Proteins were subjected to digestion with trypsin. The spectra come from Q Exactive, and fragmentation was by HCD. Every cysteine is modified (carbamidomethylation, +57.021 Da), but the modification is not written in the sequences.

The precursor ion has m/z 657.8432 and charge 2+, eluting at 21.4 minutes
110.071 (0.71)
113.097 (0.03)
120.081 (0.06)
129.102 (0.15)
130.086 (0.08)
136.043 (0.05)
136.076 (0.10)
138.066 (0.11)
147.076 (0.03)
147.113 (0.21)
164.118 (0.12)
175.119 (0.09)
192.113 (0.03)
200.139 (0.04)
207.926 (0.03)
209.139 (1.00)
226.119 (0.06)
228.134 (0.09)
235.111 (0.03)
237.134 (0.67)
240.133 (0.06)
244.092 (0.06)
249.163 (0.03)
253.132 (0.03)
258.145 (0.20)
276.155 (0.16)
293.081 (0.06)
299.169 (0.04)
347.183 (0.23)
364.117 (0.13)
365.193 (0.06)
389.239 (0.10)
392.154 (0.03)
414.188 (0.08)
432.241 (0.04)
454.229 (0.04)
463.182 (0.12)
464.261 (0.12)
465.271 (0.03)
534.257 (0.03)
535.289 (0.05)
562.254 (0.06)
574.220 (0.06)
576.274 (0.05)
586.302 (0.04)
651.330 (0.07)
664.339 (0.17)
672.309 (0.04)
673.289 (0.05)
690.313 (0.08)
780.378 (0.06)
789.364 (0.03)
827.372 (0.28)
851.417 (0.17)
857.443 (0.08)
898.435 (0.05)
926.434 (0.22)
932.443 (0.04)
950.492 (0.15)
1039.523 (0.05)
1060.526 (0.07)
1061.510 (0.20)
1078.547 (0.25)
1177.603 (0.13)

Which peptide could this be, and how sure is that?
HVQVAEM(+31.99)VIEK, probable, 90%

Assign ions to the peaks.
{"110.071": "immonium H", "129.102": "y_1-H2O+", "130.086": "y_1-NH3+", "147.113": "y_1+", "200.139": "internal VQ-CO", "209.139": "a_2+", "228.134": "internal VQ", "237.134": "b_2+", "258.145": "y_2-H2O+", "276.155": "y_2+", "293.081": "internal EM(+31.99)", "299.169": "internal QVA", "347.183": "b_3-H2O+", "364.117": "internal AEM(+31.99)", "365.193": "b_3+", "389.239": "y_3+", "414.188": "b_7++", "463.182": "internal VAEM(+31.99)", "464.261": "b_4+", "576.274": "b_10-NH3++", "664.339": "b_6+", "780.378": "y_6+", "827.372": "b_7+", "851.417": "y_7+", "926.434": "b_8+", "950.492": "y_8+", "1039.523": "b_9+", "1060.526": "y_9-H2O+", "1061.510": "y_9-NH3+", "1078.547": "y_9+", "1177.603": "y_10+"}

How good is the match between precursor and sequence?
The m/z calculates to 657.8397, so the error is +5.3 ppm.

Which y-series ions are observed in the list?
y1, y2, y3, y6, y7, y8, y9 and y10.